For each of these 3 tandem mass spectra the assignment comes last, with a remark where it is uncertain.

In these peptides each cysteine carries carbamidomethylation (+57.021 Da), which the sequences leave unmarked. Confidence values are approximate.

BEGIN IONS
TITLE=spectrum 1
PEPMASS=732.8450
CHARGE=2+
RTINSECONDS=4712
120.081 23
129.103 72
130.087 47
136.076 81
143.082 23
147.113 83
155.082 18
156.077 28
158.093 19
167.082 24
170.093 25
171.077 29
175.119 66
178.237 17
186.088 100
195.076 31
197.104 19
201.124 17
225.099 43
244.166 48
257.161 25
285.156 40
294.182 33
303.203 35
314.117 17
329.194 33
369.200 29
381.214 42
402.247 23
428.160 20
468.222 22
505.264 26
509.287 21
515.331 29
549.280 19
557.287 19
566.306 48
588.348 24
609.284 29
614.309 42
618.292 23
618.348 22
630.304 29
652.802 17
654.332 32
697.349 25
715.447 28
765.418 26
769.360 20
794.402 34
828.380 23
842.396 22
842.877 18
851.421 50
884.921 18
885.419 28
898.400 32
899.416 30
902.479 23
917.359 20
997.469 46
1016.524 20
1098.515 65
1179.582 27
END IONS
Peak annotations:
ion	m/z
imm. F	120.081
y1-18	129.103
y1-17	130.087
b1	143.082
y1	147.113
y2	294.182
y3	381.214
b4	468.222
b5-18	549.280
y10-18^2+	609.284
y10^2+	618.292
y11-18^2+	652.802
y5	654.332
y6	769.360
y7	898.400
y8	997.469
y9	1098.515
Proposed peptides: {"(carb)-VSHTVEDCLSFK": "strong"}
Formula: C62H97N17O22S | Protein: Complement C3 (C3, Q2UVX4) | Protein positions: 1449-1460 | Order not fixed by the main ion series: C8-L9

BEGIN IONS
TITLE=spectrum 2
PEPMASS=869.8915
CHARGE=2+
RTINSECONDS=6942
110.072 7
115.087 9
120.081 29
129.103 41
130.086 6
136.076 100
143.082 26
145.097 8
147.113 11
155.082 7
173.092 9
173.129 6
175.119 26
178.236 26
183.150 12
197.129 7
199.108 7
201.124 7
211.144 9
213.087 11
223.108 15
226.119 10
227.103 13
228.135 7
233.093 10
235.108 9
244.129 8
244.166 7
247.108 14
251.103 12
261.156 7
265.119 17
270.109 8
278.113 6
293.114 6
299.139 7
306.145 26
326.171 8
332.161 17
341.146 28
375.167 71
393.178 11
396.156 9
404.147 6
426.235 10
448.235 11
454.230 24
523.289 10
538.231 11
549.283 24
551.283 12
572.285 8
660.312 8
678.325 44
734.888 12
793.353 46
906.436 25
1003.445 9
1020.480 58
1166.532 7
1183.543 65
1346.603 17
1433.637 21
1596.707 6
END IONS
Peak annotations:
ion	m/z
a1	115.087
imm. Y	136.076
b1	143.082
y1	175.119
internal-YS-28	223.108
internal-NL	228.135
internal-YS-18	233.093
internal-YS	251.103
internal-YN	278.113
b2	306.145
b3-18	375.167
b3	393.178
y3	448.235
b4-18	538.231
y4	549.283
y5-18	660.312
y5	678.325
y6	793.353
y7	906.436
y8-17	1003.445
y8	1020.480
y9	1183.543
y10	1346.603
y11	1433.637
y12	1596.707
Proposed peptides: {"(carb)-VYSYYNLDETCIR": "strong"}
Formula: C76H111N19O26S | Protein: Complement C3 (C3, Q2UVX4) | Protein positions: 1477-1489 | Order not fixed by the main ion series: C11-I12

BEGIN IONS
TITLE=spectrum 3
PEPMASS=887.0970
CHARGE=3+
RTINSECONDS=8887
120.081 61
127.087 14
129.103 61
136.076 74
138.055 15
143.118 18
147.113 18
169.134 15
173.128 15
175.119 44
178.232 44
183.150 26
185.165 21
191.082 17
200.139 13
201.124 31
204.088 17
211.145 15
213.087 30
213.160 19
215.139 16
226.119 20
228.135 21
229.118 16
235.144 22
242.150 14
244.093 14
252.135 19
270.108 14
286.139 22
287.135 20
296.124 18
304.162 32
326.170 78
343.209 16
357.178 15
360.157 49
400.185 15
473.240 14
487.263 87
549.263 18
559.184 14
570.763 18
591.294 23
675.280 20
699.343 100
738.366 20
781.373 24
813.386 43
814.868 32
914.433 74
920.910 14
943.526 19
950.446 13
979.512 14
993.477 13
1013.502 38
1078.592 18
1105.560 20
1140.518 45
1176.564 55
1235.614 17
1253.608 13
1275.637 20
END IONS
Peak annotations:
ion	m/z
imm. F	120.081
imm. Y	136.076
internal-VT-28	173.128
y1	175.119
b1	191.082
internal-VT	201.124
internal-PD	213.087
internal-DL	229.118
internal-PDG	270.108
y3	343.209
internal-PFD	360.157
internal-PFDL	473.240
y5	487.263
b9^2+	570.763
internal-PAM(ox)PFD	675.280
y7	699.343
b6	781.373
y8	813.386
y9	914.433
y10	1013.502
b9	1140.518
y11	1176.564
b10	1253.608
y12	1275.637
Proposed peptides: {"(carb)-FFKPAM(ox)PFDLMVYVTNPDGSPAR": "moderate", "(carb)-FFKP(ox)AMPFDLMVYVTNPDGSPAR": "very weak"}
Too few site-determining ions to place the modification firmly.

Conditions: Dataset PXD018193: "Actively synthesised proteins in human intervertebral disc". In terms of species, the sample is from Homo sapiens. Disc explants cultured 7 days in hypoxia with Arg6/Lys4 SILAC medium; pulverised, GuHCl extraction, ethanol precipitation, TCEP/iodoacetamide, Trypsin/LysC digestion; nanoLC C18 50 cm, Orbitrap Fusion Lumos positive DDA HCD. Proteolysis was carried out with trypsin. Spectra from Orbitrap Fusion Lumos, fragmentation method HCD.